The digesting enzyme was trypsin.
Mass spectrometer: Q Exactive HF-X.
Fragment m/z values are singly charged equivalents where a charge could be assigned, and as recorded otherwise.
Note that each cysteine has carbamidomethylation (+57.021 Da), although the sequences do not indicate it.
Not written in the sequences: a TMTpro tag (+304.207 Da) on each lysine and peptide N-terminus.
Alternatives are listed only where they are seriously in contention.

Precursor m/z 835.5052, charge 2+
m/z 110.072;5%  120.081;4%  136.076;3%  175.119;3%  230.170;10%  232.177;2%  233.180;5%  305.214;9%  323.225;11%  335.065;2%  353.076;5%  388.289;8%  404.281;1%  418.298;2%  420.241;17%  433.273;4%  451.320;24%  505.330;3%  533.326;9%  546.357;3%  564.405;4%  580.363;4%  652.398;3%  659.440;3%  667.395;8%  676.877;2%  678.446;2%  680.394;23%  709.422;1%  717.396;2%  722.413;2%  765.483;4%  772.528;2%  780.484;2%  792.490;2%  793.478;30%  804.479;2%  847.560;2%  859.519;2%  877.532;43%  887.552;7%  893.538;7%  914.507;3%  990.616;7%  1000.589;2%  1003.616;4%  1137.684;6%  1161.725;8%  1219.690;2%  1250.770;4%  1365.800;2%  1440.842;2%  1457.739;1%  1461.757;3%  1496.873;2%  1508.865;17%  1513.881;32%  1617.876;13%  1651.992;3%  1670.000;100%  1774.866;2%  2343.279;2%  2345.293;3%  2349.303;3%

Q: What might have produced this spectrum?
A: DIFLPLSEK
Match probability: 99%

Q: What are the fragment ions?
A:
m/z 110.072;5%[unassigned]  120.081;4%[immonium F]  136.076;3%[unassigned]  175.119;3%[unassigned]  230.170;10%[unassigned]  232.177;2%[unassigned]  233.180;5%[unassigned]  305.214;9%[intact tag]  323.225;11%[unassigned]  335.065;2%[unassigned]  353.076;5%[unassigned]  388.289;8%[unassigned]  404.281;1%[unassigned]  418.298;2%[unassigned]  420.241;17%[b(1)]  433.273;4%[unassigned]  451.320;24%[y(1)]  505.330;3%[a(2)]  533.326;9%[b(2)]  546.357;3%[unassigned]  564.405;4%[unassigned]  580.363;4%[y(2)]  652.398;3%[a(3)]  659.440;3%[unassigned]  667.395;8%[y(3)]  676.877;2%[unassigned]  678.446;2%[unassigned]  680.394;23%[b(3)]  709.422;1%[unassigned]  717.396;2%[unassigned]  722.413;2%[unassigned]  765.483;4%[a(4)]  772.528;2%[unassigned]  780.484;2%[y(4)]  792.490;2%[unassigned]  793.478;30%[b(4)]  804.479;2%[unassigned]  847.560;2%[unassigned]  859.519;2%[y(5)-H2O]  877.532;43%[y(5)]  887.552;7%[unassigned]  893.538;7%[unassigned]  914.507;3%[unassigned]  990.616;7%[y(6)]  1000.589;2%[unassigned]  1003.616;4%[b(6)]  1137.684;6%[y(7)]  1161.725;8%[unassigned]  1219.690;2%[b(8)]  1250.770;4%[y(8)]  1365.800;2%[unassigned]  1440.842;2%[unassigned]  1457.739;1%[unassigned]  1461.757;3%[unassigned]  1496.873;2%[unassigned]  1508.865;17%[unassigned]  1513.881;32%[unassigned]  1617.876;13%[unassigned]  1651.992;3%[unassigned]  1670.000;100%[precursor]  1774.866;2%[unassigned]  2343.279;2%[unassigned]  2345.293;3%[unassigned]  2349.303;3%[unassigned]

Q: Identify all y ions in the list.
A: y1, y2, y3, y4, y5, y6, y7 and y8.

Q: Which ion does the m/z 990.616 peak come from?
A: The signal at m/z 990.616 corresponds to y(6), namely the last 6 residues (LPLSEK), charge 1+.